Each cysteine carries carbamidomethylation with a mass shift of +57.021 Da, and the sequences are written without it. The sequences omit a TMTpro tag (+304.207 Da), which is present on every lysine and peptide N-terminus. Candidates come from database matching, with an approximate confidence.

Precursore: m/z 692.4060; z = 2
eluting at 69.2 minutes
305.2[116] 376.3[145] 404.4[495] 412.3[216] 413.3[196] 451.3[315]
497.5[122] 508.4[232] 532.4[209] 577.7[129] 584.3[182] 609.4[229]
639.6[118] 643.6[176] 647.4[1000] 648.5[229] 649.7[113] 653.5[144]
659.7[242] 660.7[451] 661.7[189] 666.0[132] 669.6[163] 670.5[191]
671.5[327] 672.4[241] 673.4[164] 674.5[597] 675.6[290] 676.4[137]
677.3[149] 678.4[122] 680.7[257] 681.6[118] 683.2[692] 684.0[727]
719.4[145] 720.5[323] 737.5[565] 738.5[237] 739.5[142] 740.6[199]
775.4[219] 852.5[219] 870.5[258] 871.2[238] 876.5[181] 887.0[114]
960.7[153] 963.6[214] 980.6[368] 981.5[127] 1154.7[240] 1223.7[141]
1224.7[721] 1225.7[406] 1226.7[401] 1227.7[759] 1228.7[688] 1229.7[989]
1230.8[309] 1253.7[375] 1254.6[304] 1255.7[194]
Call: VQDQTGK
Confidence in the match: almost certain
Other contenders: none
Modified residues: only the fixed ones | Calculated monoisotopic mass: 1382.8015 Da | Precursor mass error: -2.9 ppm | Intensity explained: 31% | Bond coverage: 6 of 6 | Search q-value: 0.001 | Measured neutral mass: 1382.797 Da | Stretches of unproven order: none
Annotation: 376.3 a1; 404.4 b1; 451.3 y1; 508.4 y2; 532.4 b2; 609.4 y3; 647.4 b3; 648.5 b3 13C; 683.2 precursor-H2O++; 719.4 y4-H2O; 737.5 y4; 738.5 y4 13C; 775.4 b4; 852.5 y5; 876.5 b5; 963.6 y6-NH3; 980.6 y6; 981.5 y6 13C

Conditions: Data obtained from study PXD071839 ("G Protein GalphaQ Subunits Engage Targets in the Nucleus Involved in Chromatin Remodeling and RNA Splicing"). The sample material stems from Homo sapiens. Sample details: strain: HEK293A; material: cells; extract: streptavidin pulldown of biotinylated proteins; multiplexed conditions: Galphaq(Q209L)-TurboID, Galphaq(wild type)-TurboID, TurboID-CaaX control. Proteolysis was carried out with trypsin. Acquired on Orbitrap Fusion with CID. Fragment masses are of low resolution, good to about 0.5 m/z.